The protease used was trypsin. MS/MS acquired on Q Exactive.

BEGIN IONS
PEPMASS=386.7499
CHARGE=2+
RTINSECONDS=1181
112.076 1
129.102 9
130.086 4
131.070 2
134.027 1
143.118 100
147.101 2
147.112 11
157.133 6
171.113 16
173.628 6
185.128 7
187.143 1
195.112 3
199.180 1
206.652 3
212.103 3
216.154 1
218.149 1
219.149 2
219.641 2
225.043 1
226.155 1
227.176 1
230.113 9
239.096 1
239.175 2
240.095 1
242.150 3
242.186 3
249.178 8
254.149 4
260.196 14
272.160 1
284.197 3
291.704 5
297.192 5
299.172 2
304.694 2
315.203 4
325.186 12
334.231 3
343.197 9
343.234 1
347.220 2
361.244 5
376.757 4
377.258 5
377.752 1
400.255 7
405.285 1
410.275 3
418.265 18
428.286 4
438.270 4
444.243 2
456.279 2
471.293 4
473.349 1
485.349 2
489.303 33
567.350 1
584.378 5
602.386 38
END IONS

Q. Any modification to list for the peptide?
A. None.

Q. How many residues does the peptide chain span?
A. Length: 8 residues.

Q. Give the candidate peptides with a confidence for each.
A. GILAGTLK
Reliability: confident
Other candidates: none close

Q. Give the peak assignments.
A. 143.118 [a2], 602.386 [y6], 489.303 [y5], 418.265 [y4], 171.113 [b2], 260.196 [y2], 147.112 [y1], 129.102 [y1-H2O], 343.197 [internal-LAGT], 230.113 [internal-AGT], 400.255 [y4-H2O], 185.128 [internal-LA], 157.133 [internal-LA-CO], 584.378 [y6-H2O], 361.244 [y3], 254.149 [internal-GTL-H2O], 471.293 [y5-H2O], 130.086 [y1-NH3], 212.103 [internal-AGT-H2O], 284.197 [b3], 242.150 [internal-LAG], 242.186 [y2-H2O], 272.160 [internal-GTL], 199.180 [internal-IL-CO], 343.234 [y3-H2O], 227.176 [internal-IL]

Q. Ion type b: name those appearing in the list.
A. b2 and b3.